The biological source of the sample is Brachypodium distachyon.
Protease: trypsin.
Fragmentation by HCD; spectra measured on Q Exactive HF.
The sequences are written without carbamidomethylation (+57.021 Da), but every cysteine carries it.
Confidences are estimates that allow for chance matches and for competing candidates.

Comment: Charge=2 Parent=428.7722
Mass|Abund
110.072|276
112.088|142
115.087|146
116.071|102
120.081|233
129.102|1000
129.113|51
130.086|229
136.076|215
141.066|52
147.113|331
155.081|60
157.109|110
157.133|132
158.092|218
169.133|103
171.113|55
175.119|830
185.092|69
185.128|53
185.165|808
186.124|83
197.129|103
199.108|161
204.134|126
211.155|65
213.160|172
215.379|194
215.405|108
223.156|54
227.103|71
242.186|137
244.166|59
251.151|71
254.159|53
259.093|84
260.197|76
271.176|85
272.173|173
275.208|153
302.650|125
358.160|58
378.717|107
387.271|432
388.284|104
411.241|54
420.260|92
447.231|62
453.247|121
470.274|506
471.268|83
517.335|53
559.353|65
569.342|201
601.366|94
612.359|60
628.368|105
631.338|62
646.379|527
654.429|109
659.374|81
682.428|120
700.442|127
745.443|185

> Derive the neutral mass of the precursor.
855.530 Da; that is (m/z − 1.00728) times 2.

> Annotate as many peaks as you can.
175.119 is y1, 387.271 is y3, 601.366 is y5, 700.442 is y6, 470.274 is b4, 569.342 is b5, 682.428 is b6, 157.109 is y1-H2O, 158.092 is y1-NH3, 271.176 is y2-NH3, 453.247 is b4-NH3, 129.113 is a1, 654.429 is a6, 420.260 is p-NH3^2+, 112.088 is immonium R-NH3

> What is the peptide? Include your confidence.
RVVDVLR
Certainty: strong, 95%